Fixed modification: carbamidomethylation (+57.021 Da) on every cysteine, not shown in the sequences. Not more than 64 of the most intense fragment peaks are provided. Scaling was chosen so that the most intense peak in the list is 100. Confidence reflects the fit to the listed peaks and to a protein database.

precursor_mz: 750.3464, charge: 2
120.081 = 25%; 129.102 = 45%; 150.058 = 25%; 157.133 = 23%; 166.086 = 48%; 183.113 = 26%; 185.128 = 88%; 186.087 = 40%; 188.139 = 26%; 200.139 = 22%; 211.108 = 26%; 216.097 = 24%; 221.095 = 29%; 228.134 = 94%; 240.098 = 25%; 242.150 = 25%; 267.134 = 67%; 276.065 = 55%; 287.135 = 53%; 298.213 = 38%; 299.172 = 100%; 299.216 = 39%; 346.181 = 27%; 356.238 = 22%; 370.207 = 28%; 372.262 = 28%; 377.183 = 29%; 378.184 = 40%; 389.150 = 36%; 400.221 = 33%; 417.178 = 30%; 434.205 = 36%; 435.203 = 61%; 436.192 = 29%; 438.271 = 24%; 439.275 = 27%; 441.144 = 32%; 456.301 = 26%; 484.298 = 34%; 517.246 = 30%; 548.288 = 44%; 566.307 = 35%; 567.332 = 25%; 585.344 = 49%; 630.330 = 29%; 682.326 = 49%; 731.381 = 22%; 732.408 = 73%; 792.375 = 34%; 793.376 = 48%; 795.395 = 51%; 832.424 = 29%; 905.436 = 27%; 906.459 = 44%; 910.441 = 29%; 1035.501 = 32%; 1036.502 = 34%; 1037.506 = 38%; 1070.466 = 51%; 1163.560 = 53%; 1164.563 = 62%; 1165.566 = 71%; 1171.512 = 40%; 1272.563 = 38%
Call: INTTCDLKICDF, low; or LNTTCDLKICDF, very low
Precursor neutral mass: 1498.678 Da
Peak identities (first sequence):
120.081 = 25% "immonium F"; 129.102 = 45% "?"; 150.058 = 25% "?"; 157.133 = 23% "?"; 166.086 = 48% "y(1)"; 183.113 = 26% "?"; 185.128 = 88% "?"; 186.087 = 40% "?"; 188.139 = 26% "?"; 200.139 = 22% "a(2)"; 211.108 = 26% "b(2)-NH3"; 216.097 = 24% "?"; 221.095 = 29% "?"; 228.134 = 94% "b(2)"; 240.098 = 25% "?"; 242.150 = 25% "?"; 267.134 = 67% "?"; 276.065 = 55% "?"; 287.135 = 53% "?"; 298.213 = 38% "?"; 299.172 = 100% "?"; 299.216 = 39% "?"; 346.181 = 27% "?"; 356.238 = 22% "?"; 370.207 = 28% "?"; 372.262 = 28% "?"; 377.183 = 29% "?"; 378.184 = 40% "?"; 389.150 = 36% "internal-CDL"; 400.221 = 33% "?"; 417.178 = 30% "?"; 434.205 = 36% "?"; 435.203 = 61% "?"; 436.192 = 29% "?"; 438.271 = 24% "?"; 439.275 = 27% "?"; 441.144 = 32% "y(3)"; 456.301 = 26% "?"; 484.298 = 34% "?"; 517.246 = 30% "internal-CDLK"; 548.288 = 44% "?"; 566.307 = 35% "?"; 567.332 = 25% "?"; 585.344 = 49% "?"; 630.330 = 29% "?"; 682.326 = 49% "y(5)"; 731.381 = 22% "?"; 732.408 = 73% "?"; 792.375 = 34% "?"; 793.376 = 48% "?"; 795.395 = 51% "?"; 832.424 = 29% "?"; 905.436 = 27% "?"; 906.459 = 44% "?"; 910.441 = 29% "y(7)"; 1035.501 = 32% "?"; 1036.502 = 34% "?"; 1037.506 = 38% "?"; 1070.466 = 51% "y(8)"; 1163.560 = 53% "?"; 1164.563 = 62% "?"; 1165.566 = 71% "?"; 1171.512 = 40% "y(9)"; 1272.563 = 38% "y(10)"

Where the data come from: Source species: Homo sapiens. The digesting enzyme was chymotrypsin. Instrument: Orbitrap Eclipse, HCD.